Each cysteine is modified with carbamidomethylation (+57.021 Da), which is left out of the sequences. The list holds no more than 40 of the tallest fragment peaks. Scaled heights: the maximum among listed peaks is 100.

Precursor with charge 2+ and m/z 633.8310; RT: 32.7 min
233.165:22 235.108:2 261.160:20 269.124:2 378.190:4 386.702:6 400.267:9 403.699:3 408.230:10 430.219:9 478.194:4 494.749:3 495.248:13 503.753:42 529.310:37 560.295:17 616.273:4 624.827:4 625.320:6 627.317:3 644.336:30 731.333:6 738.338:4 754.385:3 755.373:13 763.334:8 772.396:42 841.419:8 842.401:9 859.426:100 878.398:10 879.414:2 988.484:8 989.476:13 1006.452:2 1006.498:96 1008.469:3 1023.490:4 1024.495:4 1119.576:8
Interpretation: FLFSQDERPK
Probability: 70%
Also possible: FIFSQDERPK - 30%
These differ only by I and L, which have the same mass.
Labelled peaks under the best match:
233.165 22 a2
235.108 2 internal-FS
261.160 20 b2
269.124 2 n/a
378.190 4 y6-17^2+
386.702 6 y6^2+
400.267 9 y3
403.699 3 n/a
408.230 10 b3
430.219 9 y7^2+
478.194 4 internal-FSQD
494.749 3 y8-18^2+
495.248 13 n/a
503.753 42 y8^2+
529.310 37 y4
560.295 17 y9^2+
616.273 4 n/a
624.827 4 p-18^2+
625.320 6 p-17^2+
627.317 3 y5-17
644.336 30 y5
731.333 6 n/a
738.338 4 b6
754.385 3 y6-18
755.373 13 y6-17
763.334 8 n/a
772.396 42 y6
841.419 8 y7-18
842.401 9 y7-17
859.426 100 y7
878.398 10 n/a
879.414 2 n/a
988.484 8 y8-18
989.476 13 y8-17
1006.452 2 n/a
1006.498 96 y8
1008.469 3 n/a
1023.490 4 b8
1024.495 4 b8 isotope
1119.576 8 y9

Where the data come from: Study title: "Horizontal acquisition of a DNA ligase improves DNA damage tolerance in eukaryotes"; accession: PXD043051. Species of origin: Adineta vaga. Digestion protease: trypsin. The peptides were measured on timsTOF Pro.